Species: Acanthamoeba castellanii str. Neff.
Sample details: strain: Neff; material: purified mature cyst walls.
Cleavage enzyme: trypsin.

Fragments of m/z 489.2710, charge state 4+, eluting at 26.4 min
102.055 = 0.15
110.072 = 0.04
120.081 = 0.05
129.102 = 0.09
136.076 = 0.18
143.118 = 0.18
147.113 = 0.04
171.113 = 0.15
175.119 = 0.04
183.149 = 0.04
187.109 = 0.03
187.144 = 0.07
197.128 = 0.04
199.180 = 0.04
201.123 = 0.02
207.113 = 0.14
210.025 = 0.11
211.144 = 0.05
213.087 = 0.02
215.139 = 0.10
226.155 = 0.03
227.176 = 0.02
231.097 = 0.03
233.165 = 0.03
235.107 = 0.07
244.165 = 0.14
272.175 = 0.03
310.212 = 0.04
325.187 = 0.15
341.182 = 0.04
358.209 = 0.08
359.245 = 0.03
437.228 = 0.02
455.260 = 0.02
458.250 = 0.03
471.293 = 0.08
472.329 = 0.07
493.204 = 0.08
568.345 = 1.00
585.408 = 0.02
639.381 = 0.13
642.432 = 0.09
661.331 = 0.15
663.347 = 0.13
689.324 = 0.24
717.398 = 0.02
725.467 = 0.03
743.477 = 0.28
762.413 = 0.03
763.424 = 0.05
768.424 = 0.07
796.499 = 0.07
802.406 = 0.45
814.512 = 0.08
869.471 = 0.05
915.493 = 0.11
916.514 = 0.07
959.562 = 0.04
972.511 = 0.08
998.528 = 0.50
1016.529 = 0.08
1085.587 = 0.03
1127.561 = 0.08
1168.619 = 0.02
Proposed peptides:
1) VAPEEHPVLLTEAPLNPK 80%
2) VAPEEHPVILTEAPLNPK 20%
Matched peaks (first sequence): 102.055 (imm. E), 110.072 (imm. H), 129.102 (y1-H2O+), 143.118 (a2+), 147.113 (y1+), 171.113 (b2+), 226.155 (y2-H2O+), 244.165 (y2+), 310.212 (int PVL), 325.187 (int PLN), 341.182 (y3-NH3+), 358.209 (y3+), 471.293 (y4+), 493.204 (int PEEH), 568.345 (y5+), 639.381 (y6+), 689.324 (int PEEHPV), 768.424 (y7+), 869.471 (y8+), 972.511 (b9+)